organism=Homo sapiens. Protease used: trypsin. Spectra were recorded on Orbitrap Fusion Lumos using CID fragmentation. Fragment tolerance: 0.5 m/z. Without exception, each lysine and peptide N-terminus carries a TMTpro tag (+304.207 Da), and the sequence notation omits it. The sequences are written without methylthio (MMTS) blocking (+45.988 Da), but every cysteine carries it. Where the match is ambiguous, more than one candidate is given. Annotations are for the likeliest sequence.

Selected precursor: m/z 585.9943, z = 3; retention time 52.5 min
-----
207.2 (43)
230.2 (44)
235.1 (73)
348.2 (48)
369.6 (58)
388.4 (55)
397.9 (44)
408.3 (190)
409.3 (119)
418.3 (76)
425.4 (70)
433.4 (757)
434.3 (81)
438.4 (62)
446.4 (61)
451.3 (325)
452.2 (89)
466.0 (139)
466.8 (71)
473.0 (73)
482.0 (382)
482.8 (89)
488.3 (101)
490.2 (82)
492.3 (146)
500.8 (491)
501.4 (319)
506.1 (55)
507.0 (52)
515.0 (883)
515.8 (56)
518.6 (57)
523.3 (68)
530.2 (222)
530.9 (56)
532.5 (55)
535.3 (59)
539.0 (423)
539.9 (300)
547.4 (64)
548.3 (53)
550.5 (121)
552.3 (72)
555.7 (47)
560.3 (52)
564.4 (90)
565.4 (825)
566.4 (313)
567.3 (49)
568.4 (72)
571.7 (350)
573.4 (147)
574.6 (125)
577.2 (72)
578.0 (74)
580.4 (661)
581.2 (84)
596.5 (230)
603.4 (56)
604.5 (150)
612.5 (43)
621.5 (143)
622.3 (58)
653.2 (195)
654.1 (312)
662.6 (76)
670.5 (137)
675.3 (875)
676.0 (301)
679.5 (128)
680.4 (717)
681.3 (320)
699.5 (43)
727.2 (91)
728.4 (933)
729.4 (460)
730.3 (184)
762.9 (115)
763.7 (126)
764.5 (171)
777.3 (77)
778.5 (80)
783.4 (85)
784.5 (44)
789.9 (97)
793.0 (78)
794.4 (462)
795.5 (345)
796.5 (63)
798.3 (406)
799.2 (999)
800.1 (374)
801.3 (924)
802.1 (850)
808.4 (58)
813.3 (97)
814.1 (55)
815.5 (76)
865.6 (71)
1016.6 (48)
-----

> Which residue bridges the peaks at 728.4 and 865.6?
Difference 137.2, in line with histidine (H) (residue mass 137.1).

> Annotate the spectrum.
451.3 [y_1 +K]; 728.4 [y_3 +YN]; 865.6 [y_4 +H]; 433.4 [y_4^2]; 482.0 [y_5^2 +P]; 539.0 [y_6^2 +N]; 680.4 [b_3 +FLD]; 794.4 [b_4 +N]; 515.0 [b_6^2 +PH]; 565.4 [y_2 or b_2]; 596.5 [y_7^2 or b_7^2]; 653.2 [y_8^2 or b_8^2]; 681.3 [b_3 13C]; 729.4 [y_3 13C]

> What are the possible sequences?
1. FLDNPHYNK - 99%